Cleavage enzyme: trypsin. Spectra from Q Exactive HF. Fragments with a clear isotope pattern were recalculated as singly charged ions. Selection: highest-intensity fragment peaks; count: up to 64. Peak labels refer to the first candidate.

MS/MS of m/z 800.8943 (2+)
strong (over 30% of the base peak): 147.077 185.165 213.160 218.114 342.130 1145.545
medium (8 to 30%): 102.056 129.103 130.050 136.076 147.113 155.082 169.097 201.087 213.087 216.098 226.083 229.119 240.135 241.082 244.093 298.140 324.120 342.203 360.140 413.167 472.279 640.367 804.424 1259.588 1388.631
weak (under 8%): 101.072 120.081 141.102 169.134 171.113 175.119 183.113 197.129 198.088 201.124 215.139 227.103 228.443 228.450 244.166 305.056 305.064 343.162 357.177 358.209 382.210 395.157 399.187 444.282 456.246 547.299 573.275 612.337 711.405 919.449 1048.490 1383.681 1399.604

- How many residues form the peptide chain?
  14 residues.

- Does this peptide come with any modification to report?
  None.

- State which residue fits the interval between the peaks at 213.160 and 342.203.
  gap=129.043; residue=glutamate (E); residue mass=129.043

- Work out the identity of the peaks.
  y1 +Q 147.08, y2 +A 218.11, y7 804.42, y8 +D 919.45, y9 +E 1048.49, y10 +P 1145.55, y10++ 573.28, y11 +N 1259.59, y12 +E 1388.63, b2 +IV 213.16, b3 +E 342.20, b4 +N 456.25, b12 1383.68, y1-NH3 130.05, y2-NH3 201.09, a2 185.17, internal-TL-H2O 197.13, internal-VE-CO 201.12, internal-TL 215.14, internal-EN-CO 216.10, internal-EN-H2O 226.08, internal-PE 227.10, internal-VE 229.12, internal-EN 244.09, internal-PED-H2O 324.12, internal-PED 342.13, internal-VEN 343.16, Q immonium 101.07, E immonium 102.06

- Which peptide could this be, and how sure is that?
  1. IVENPEDSRTLEAQ: secure

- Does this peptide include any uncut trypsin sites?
  Missed after R9; count 1.